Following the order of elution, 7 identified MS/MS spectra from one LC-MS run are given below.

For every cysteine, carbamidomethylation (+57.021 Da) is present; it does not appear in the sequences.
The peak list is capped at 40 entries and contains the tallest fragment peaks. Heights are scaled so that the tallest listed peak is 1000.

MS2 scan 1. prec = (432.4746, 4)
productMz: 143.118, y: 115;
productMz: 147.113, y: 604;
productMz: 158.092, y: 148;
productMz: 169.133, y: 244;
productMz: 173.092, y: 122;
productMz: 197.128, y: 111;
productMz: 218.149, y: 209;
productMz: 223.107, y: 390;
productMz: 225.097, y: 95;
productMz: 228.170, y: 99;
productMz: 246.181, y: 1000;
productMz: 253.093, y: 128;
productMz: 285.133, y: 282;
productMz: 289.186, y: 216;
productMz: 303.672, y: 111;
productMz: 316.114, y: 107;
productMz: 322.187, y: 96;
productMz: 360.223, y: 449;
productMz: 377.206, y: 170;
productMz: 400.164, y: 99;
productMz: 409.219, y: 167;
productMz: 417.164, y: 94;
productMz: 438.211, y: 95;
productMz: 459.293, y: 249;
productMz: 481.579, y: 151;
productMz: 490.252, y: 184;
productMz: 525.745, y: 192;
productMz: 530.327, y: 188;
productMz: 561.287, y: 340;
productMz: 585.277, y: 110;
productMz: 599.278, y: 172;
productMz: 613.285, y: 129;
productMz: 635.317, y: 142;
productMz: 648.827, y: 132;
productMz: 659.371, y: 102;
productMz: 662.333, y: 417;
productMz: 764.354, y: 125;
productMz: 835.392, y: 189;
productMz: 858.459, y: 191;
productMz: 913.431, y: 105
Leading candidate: NAVFHDGKPVTAEDVK, 0.90
Calculated monoisotopic mass: 1725.8686 Da
Intensity explained: 44%
Peak annotations: 147.113: y_1, 158.092: a_2, 228.170: y_2-H2O, 246.181: y_2, 316.114: int. AED, 400.164: int. FHD, 417.164: int. TAED, 438.211: int. HDGK, 481.579: y_13 3+, 490.252: y_4, 561.287: y_5, 613.285: int. PVTAED, 662.333: y_6, 858.459: y_8
Probably co-isolated: LAHSPEEAVAAAK, charge 3, m/z 431.90; its peaks: 218.149: y_2, 289.186: y_3, 322.187: b_3, 360.223: y_4, 409.219: b_4, 459.293: y_5, 530.327: y_6, 635.317: b_6, 659.371: y_7, 764.354: b_7, 835.392: b_8

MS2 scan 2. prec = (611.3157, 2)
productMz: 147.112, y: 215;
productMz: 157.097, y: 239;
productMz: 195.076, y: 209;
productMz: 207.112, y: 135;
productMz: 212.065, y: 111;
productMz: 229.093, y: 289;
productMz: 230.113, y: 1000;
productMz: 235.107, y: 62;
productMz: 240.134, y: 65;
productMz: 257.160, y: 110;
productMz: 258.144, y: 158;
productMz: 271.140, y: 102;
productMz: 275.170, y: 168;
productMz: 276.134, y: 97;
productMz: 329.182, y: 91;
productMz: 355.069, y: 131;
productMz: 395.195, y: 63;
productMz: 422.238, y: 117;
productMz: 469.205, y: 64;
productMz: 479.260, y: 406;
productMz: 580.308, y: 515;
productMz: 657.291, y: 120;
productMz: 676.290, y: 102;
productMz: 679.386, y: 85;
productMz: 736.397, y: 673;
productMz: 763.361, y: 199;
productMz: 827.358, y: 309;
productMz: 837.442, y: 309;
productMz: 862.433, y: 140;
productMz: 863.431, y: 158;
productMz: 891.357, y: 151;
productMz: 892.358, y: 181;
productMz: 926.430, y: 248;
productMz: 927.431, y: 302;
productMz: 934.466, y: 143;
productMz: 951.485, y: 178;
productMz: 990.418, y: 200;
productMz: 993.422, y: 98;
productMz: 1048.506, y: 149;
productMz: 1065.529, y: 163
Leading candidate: GVNNTGVTGFQK, 0.99
Calculated monoisotopic mass: 1220.6149 Da
Intensity explained: 50%
Peak annotations: 147.112: y_1, 157.097: b_2, 229.093: int. NN, 257.160: y_2-H2O, 258.144: y_2-NH3, 271.140: b_3, 275.170: y_2, 276.134: int. FQ, 422.238: y_3, 469.205: b_5-NH3, 479.260: y_4, 580.308: y_5, 736.397: y_7, 837.442: y_8, 934.466: y_9-NH3, 951.485: y_9, 1048.506: y_10-NH3, 1065.529: y_10
Probably co-isolated: TQVSM[Oxidation]FDM[Oxidation]TK, charge 2, m/z 610.27; its peaks: 230.113: b_2, 329.182: b_3, 395.195: y_3, 657.291: y_5, 891.357: y_7, 990.418: y_8

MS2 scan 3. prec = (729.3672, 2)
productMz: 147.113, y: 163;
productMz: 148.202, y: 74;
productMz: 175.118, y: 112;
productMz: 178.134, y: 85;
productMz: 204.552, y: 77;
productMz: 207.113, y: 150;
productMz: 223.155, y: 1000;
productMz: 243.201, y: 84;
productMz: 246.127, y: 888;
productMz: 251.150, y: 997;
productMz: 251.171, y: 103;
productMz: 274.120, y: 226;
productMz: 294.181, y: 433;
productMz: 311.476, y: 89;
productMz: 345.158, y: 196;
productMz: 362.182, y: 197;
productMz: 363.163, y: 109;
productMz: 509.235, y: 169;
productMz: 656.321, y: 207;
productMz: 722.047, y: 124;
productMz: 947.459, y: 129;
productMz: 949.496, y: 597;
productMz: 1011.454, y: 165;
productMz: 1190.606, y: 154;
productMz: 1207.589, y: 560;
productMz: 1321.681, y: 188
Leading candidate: HIEEPDKSDIFK, 0.90
Calculated monoisotopic mass: 1456.7198 Da
Intensity explained: 59%
Peak annotations: 147.113: y_1, 223.155: a_2, 251.150: b_2, 294.181: y_2, 362.182: b_3-H2O, 509.235: b_4, 656.321: b_11 2+, 949.496: y_8, 1207.589: y_10

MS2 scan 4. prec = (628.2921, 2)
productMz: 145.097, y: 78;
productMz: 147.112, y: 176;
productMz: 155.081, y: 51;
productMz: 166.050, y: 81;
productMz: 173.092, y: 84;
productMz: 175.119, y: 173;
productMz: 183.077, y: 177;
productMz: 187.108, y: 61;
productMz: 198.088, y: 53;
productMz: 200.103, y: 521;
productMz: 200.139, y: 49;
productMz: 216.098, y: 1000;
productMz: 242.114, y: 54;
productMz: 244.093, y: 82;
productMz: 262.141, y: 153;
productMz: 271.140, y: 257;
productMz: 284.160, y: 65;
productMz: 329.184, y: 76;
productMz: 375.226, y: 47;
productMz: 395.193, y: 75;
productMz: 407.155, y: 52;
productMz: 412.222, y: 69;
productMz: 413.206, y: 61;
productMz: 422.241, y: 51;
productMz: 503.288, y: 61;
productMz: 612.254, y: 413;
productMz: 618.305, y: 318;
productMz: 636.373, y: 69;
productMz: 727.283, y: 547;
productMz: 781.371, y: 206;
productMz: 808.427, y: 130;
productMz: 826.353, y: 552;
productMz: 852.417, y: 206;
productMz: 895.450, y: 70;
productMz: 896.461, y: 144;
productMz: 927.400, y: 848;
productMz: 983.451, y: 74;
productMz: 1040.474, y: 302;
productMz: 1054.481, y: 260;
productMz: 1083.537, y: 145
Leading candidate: TNITVDCGGYR, 0.99
Calculated monoisotopic mass: 1254.5663 Da
Intensity explained: 52%
Peak annotations: 175.119: y_1, 198.088: b_2-H2O, 216.098: b_2, 329.184: b_3, 412.222: b_4-H2O, 413.206: b_4-NH3, 612.254: y_5, 727.283: y_6, 826.353: y_7, 927.400: y_8, 1040.474: y_9
Probably co-isolated: ATSTSGDTLFQK, charge 2, m/z 628.31; its peaks: 147.112: y_1, 173.092: b_2, 422.241: y_3, 636.373: y_5, 895.450: y_8, 1083.537: y_10

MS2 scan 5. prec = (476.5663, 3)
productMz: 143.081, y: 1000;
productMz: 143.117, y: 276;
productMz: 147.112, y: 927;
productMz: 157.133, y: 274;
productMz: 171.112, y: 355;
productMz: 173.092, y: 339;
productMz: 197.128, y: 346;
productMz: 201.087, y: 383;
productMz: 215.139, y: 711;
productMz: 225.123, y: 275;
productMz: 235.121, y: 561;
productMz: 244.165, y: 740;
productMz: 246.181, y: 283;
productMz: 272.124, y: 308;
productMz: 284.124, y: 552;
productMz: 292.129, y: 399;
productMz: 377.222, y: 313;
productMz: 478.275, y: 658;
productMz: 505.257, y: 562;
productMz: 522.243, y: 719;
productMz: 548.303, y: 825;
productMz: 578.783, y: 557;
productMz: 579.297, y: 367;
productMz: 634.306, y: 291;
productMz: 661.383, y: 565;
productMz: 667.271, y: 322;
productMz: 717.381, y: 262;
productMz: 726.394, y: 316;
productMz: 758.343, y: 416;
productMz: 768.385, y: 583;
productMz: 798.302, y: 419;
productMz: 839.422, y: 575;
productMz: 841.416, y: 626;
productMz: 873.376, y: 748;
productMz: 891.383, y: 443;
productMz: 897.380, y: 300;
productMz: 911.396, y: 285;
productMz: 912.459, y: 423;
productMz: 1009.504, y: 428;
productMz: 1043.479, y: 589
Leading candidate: AAELGLDHEDMVK, 0.99
Calculated monoisotopic mass: 1426.6762 Da
Intensity explained: 32%
Peak annotations: 143.081: b_2, 147.112: y_1, 246.181: y_2, 272.124: b_3, 377.222: y_3, 522.243: y_9 2+, 578.783: y_10 2+, 634.306: y_11-H2O 2+, 758.343: y_6, 873.376: y_7, 1043.479: y_9
Probably co-isolated: IGSYPADFTPHPK, charge 3, m/z 477.24; its peaks: 171.112: b_2, 244.165: y_2, 478.275: y_4, 726.394: y_6, 841.416: y_7, 912.459: y_8, 1009.504: y_9

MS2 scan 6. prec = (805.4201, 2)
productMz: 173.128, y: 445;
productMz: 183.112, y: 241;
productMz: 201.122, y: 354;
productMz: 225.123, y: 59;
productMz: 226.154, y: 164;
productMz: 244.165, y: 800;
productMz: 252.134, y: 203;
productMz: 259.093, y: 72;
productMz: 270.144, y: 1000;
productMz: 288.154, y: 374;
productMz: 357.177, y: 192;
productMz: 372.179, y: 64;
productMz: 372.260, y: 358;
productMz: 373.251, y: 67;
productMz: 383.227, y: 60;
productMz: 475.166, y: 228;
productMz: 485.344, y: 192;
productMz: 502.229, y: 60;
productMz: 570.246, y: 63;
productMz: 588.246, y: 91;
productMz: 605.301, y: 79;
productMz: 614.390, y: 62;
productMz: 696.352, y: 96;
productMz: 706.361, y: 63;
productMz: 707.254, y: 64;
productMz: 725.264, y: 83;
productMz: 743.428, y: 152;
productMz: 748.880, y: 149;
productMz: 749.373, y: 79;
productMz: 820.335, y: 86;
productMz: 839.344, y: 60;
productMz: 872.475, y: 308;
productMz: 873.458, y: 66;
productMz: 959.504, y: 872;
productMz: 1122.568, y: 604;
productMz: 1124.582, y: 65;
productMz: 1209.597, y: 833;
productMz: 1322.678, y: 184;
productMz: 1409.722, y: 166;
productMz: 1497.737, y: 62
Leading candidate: LSSLSYSEEELKPK, 0.99
Calculated monoisotopic mass: 1608.8247 Da
Intensity explained: 85%
Peak annotations: 173.128: a_2, 183.112: b_2-H2O, 201.122: b_2, 226.154: y_2-H2O, 244.165: y_2, 259.093: int. EE, 270.144: b_3-H2O, 288.154: b_3, 372.179: int. EEL, 372.260: y_3, 383.227: b_4-H2O, 475.166: int. SEEE, 485.344: y_4, 605.301: y_10 2+, 614.390: y_5, 696.352: y_12-H2O 2+, 743.428: y_6, 748.880: y_13 2+, 872.475: y_7, 959.504: y_8, 1122.568: y_9, 1209.597: y_10, 1322.678: y_11, 1409.722: y_12

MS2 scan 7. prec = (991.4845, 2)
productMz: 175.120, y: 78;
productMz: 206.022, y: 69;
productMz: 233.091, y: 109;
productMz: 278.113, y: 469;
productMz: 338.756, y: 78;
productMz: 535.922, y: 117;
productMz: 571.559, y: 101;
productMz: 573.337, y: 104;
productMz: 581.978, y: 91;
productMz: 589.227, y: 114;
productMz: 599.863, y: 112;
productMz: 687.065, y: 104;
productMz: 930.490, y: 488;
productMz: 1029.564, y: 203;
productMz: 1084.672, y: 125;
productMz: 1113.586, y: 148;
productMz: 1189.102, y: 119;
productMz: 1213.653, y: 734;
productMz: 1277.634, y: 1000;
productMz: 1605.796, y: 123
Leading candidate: YNVDNVTM[Oxidation]VEIDEAVVR, 0.90
Calculated monoisotopic mass: 1980.9463 Da
Intensity explained: 74%
Peak annotations: 175.120: y_1, 278.113: b_2, 573.337: y_5, 589.227: b_5-NH3, 930.490: y_8, 1029.564: y_9, 1213.653: y_11-CH4SO, 1277.634: y_11, 1605.796: y_14

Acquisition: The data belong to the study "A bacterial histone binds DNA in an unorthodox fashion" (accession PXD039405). Conditions of this sample: organism: Bdellovibrio bacteriovorus; material: cells; extract: whole cell extract; method: Q Exactive, HCD, 120 min gradient. Proteolysis was carried out with trypsin. Peptide fragmentation: HCD.